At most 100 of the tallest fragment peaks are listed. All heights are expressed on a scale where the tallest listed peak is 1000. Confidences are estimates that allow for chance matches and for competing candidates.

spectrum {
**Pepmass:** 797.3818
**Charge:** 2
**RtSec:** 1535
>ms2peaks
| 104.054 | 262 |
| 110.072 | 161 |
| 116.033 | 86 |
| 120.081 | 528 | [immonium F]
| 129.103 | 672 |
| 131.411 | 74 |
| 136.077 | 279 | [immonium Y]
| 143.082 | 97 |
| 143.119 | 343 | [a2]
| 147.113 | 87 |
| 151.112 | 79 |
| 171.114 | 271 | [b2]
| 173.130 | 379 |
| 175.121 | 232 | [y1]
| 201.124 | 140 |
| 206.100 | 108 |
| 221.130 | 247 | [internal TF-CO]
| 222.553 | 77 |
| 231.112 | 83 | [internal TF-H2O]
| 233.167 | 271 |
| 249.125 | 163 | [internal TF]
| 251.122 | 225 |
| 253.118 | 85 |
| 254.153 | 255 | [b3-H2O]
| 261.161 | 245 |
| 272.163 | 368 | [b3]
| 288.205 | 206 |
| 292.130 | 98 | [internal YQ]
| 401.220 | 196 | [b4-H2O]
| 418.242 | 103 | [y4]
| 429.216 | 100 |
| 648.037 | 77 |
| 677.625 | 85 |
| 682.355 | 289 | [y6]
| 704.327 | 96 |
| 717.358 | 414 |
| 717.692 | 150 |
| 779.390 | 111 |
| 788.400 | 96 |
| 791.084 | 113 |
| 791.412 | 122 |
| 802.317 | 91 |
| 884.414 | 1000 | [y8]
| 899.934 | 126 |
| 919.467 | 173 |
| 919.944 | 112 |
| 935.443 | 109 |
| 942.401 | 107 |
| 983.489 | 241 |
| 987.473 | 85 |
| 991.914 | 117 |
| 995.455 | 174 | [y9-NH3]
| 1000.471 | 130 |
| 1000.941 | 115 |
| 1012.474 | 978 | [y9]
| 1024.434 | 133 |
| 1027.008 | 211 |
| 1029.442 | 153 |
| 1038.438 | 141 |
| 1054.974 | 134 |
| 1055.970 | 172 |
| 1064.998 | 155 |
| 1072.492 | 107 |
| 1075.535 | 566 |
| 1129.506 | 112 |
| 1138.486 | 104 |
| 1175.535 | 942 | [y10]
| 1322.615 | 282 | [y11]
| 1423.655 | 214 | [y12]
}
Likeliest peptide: GITFYQSDYTSGVR
Confidence: secure, 99%
Chemical formula: C71H104N18O24
Monoisotopic mass: 1592.7471 Da
Precursor error: +1.2 ppm
Intensity explained: 47%
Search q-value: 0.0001
From protein: ResB protein (DEACI_1030, A0A8S0XVJ1)
Measured neutral mass: 1592.749 Da
Order taken from the database: G1-I2, S7-D8, Y9-T10, S11-V13

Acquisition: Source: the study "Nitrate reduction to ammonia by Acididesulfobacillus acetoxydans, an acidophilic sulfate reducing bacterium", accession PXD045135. The analysed material came from Acididesulfobacillus acetoxydans. The sample: strain: DSM 29876; material: cells; medium: anoxic basal medium with glycerol and yeast extract; time: mid-exponential phase; treatment: nitrate as electron acceptor (20 mM nitrate). Protease used: trypsin. The spectra come from Orbitrap Exploris 480, and fragmentation was by HCD.